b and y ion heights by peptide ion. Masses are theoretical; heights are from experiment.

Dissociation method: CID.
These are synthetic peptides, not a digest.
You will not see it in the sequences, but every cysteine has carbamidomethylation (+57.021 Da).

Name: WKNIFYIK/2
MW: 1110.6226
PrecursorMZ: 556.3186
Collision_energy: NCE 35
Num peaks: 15
260.197 100 y2
285.668 10 y4++
315.182 10 b2
423.260 160 y3
426.724 20 b6++
429.224 190 b3
463.279 20 y7++
483.266 40 b7++
542.309 180 b4
570.329 180 y4
683.413 999 y5
689.377 70 b5
852.440 130 b6
925.551 70 y7
965.524 230 b7

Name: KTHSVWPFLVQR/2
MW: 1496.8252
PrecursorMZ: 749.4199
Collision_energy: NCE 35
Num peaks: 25
303.178 30 y2
367.209 40 b3
402.246 40 y3
454.241 30 b4
473.269 20 y7++
492.259 20 b8++
515.330 30 y4
522.803 10 y8++
553.309 190 b5
598.335 10 b10++
634.849 559 y10++
662.398 50 y5
685.372 260 y11++
739.389 160 b6
759.451 729 y6
836.441 10 b7
945.531 999 y7
983.510 10 b8
1044.599 320 y8
1096.594 40 b9
1131.631 370 y9
1195.662 40 b10
1268.690 90 y10
1323.721 20 b11
1369.738 30 y11

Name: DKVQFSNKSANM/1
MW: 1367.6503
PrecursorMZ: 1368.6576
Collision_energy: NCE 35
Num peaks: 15
471.256 20 b4
550.265 60 y5
618.325 90 b5
664.308 100 y6
705.357 80 b6
751.340 210 y7
819.400 190 b7
898.409 250 y8
947.495 909 b8
1026.467 110 y9
1034.526 210 b9
1105.564 669 b10
1125.536 200 y10
1219.607 999 b11
1253.631 859 y11

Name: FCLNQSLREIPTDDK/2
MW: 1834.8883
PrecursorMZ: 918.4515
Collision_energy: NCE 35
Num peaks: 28
262.140 40 y2
308.106 20 b2
377.167 50 y3
478.214 20 y4
535.233 10 b4
574.779 10 b9++
575.267 629 y5
663.292 10 b5
688.351 70 y6
708.360 30 y12++
764.902 50 y13++
817.394 30 y7
844.917 20 y14++
845.399 50 b14++
863.408 20 b7
973.495 40 y8
1019.509 40 b8
1086.579 20 y9
1148.552 140 b9
1173.611 50 y10
1261.636 999 b10
1301.670 20 y11
1358.688 10 b11
1415.713 30 y12
1459.736 30 b12
1528.797 20 y13
1574.763 210 b13
1689.790 50 b14

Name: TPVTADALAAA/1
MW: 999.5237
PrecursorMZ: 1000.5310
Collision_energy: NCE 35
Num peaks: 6
585.288 60 b6
656.325 70 b7
703.362 20 y8
769.409 350 b8
840.446 669 b9
911.483 999 b10

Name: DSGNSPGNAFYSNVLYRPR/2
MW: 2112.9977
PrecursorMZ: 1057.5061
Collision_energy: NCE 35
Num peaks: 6
827.428 80 y14++
870.944 30 y15++
956.477 30 y17++
999.993 999 y18++
1004.564 20 y8
1842.841 10 b17

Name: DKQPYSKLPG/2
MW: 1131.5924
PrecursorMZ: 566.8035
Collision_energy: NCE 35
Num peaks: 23
173.092 260 y2
244.129 180 b2
286.176 90 y3
316.656 20 b5++
332.687 20 y6++
360.172 80 b6++
372.188 440 b3
381.213 30 y7++
414.271 60 y4
424.219 30 b7++
445.243 90 y8++
469.241 40 b4
480.761 140 b8++
501.303 140 y5
509.290 340 y9++
529.287 250 b9++
632.304 80 b5
664.366 60 y6
719.336 110 b6
761.419 999 y7
847.431 160 b7
889.478 120 y8
960.515 979 b8

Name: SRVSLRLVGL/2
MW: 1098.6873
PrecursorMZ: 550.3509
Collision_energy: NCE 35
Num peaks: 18
189.123 105 y2
244.140 158 b2
288.192 210 y3
350.217 368 b6++
379.250 210 y7++
401.276 210 y4
406.759 105 b7++
428.784 105 y8++
430.241 105 b4
456.293 368 b8++
484.804 789 b9++
506.835 158 y9++
543.325 53 b5
557.377 105 y5
670.461 105 y6
757.493 999 y7
856.561 789 y8
968.600 105 b9